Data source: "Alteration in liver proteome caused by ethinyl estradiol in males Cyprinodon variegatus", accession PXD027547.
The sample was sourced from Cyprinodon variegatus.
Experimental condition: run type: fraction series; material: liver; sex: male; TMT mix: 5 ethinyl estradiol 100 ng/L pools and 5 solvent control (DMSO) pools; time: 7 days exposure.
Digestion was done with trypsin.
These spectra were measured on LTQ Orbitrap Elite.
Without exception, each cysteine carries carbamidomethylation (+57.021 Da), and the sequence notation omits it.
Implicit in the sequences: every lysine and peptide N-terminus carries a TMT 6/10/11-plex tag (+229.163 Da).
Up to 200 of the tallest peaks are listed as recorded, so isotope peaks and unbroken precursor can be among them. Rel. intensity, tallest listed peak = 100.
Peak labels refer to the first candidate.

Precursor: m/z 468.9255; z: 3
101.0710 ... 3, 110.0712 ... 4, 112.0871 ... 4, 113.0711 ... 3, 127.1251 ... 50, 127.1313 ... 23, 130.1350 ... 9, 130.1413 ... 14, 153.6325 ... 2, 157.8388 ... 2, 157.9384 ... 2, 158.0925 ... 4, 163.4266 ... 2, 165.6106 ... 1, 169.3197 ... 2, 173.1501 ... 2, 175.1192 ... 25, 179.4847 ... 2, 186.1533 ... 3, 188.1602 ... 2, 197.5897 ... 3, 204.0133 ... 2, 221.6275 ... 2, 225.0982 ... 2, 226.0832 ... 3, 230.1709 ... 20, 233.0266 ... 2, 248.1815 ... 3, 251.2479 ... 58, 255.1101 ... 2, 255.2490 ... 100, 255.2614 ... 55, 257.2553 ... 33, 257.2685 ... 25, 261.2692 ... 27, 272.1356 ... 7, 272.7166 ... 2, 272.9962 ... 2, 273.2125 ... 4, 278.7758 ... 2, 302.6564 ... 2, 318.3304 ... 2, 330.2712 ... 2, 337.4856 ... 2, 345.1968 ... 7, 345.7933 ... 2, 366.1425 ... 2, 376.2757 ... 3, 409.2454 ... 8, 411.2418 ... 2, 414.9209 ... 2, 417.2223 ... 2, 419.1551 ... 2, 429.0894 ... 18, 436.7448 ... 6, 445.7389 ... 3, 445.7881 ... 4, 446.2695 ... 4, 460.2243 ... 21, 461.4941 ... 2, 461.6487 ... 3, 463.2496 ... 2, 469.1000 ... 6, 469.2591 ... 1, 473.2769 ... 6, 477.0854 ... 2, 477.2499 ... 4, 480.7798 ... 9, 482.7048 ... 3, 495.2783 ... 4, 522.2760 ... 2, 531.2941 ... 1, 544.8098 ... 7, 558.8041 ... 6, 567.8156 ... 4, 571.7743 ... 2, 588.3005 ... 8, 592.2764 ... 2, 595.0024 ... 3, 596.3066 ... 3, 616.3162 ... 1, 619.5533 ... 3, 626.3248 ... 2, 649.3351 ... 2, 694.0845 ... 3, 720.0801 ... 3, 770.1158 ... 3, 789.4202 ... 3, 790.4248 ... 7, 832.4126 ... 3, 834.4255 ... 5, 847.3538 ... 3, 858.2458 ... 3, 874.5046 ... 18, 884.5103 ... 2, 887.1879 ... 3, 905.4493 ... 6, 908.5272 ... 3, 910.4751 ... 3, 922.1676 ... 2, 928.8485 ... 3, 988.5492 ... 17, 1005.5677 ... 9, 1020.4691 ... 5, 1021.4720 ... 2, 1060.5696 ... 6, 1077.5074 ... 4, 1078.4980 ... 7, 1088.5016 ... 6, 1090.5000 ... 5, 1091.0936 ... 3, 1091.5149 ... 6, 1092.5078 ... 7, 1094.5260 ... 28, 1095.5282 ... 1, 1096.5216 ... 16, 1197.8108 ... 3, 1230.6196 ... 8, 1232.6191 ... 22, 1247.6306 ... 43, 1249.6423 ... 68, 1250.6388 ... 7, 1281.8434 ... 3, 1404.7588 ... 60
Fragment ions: y1 at 175.1192; y3 at 417.2223; y6++ at 473.2769; y7 at 1060.5696; b1 at 345.1968; b2 at 460.2243; b3++ at 409.2454; b4 at 874.5046; b5 at 988.5492; b6++ at 558.8041; y1-NH3 at 158.0925; y2-NH3 at 272.1356; y7-NH3++ at 522.2760; precursor-NH3+++ at 463.2496; precursor at 1404.7588; imm Q at 101.0710; imm R-NH3 at 112.0871; tag ion at 230.1709; reporter at 127.1251; reporter at 127.1313; reporter at 130.1350; reporter at 130.1413
Match: DDKGNQNR
Match probability: 0.90
Modifications: only the fixed ones
Calculated mass: 1403.7523 Da
Precursor mass error: +1.7 ppm
Cleavages seen: 7 of 7
Observed mass: 1403.755 Da